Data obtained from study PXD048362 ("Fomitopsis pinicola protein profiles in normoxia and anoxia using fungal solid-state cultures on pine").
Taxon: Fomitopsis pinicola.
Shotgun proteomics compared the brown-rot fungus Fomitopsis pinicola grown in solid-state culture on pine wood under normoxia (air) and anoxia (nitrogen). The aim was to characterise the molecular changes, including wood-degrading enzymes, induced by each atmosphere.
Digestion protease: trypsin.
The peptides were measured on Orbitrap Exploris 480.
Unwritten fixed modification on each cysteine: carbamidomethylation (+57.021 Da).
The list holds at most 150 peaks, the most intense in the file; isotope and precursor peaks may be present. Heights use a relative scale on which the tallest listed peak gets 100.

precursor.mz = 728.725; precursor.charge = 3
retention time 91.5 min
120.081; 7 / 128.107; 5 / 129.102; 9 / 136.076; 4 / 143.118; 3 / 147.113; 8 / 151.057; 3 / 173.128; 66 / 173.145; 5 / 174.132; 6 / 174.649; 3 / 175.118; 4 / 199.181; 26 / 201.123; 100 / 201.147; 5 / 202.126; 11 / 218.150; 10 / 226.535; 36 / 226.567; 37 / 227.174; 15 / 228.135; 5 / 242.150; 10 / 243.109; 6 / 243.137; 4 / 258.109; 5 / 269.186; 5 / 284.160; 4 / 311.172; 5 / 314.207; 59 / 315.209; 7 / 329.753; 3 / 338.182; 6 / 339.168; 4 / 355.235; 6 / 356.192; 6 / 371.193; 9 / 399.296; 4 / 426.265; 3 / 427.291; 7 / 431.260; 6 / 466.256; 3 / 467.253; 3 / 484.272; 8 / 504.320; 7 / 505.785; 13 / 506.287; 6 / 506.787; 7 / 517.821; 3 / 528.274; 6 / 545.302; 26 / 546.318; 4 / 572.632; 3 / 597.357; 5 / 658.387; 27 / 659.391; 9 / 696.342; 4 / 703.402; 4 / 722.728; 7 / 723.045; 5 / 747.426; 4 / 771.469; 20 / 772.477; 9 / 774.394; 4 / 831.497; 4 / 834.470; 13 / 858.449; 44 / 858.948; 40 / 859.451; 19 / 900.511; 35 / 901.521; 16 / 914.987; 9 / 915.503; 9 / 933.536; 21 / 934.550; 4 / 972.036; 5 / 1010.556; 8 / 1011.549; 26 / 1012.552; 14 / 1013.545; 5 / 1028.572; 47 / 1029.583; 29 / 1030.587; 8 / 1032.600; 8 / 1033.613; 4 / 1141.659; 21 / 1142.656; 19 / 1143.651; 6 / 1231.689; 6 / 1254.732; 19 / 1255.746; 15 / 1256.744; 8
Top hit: QNLLPAELCTILDRQPFR (90%)
Mods: only the fixed ones | Share of listed intensity explained: 18% | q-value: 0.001 | From protein: Piwi domain-containing protein (FOMPIDRAFT_1026619, S8DHV9) | Position in protein: 437-454 | Precursor neutral mass: 2183.153 Da
Fragment ions: 1028.572 (y(17)^2+), 858.449 (y(14)^2+), 858.948 (y(14)^2+ iso1), 859.451 (y(14)^2+ iso2), 914.987 (y(15)^2+), 722.728 (parent-18^3+), 120.081 (imm. F), 356.192 (b(3)), 243.109 (b(2)), 338.182 (b(3)-18), 723.045 (parent-17^3+), 339.168 (b(3)-17), 703.402 (y(5)), 774.394 (y(12)^2+), 175.118 (y(1)), 466.256 (y(7)^2+)
Further peaks fit a co-eluting peptide: TVLIQELINNVAK/2 at m/z 727.93, with 147.113 (y(1)), 201.123 (b(2)), 218.150 (y(2)), 314.207 (b(3)), 427.291 (b(4)), 431.260 (y(4)), 545.302 (y(5)), 658.387 (y(6)), 771.469 (y(7)), 900.511 (y(8)), 1141.659 (y(10)), 1254.732 (y(11))